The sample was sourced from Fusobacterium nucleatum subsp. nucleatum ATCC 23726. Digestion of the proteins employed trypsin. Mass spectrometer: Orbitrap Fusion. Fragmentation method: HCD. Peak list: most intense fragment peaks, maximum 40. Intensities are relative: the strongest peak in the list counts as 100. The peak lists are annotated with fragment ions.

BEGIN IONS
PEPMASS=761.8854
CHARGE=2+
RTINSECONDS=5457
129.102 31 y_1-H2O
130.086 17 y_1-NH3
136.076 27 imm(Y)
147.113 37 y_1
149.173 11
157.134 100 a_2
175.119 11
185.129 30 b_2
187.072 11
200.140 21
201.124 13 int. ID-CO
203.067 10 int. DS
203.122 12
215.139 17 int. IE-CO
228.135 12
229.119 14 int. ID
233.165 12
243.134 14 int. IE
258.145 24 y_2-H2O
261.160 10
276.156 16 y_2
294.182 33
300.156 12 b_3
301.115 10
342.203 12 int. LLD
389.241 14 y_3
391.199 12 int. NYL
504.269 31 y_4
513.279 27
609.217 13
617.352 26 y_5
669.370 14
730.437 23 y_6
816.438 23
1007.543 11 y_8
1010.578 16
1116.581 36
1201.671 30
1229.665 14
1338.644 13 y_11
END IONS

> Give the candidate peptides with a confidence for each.
AIDSENYLLDIEK [0.99]
Likely also present: RLGADGVFVGSGIFK/2 at m/z 761.93, with y_2 294.182, b_5 513.279, b_7 669.370, b_8 816.438, b_12 1116.581, b_13 1229.665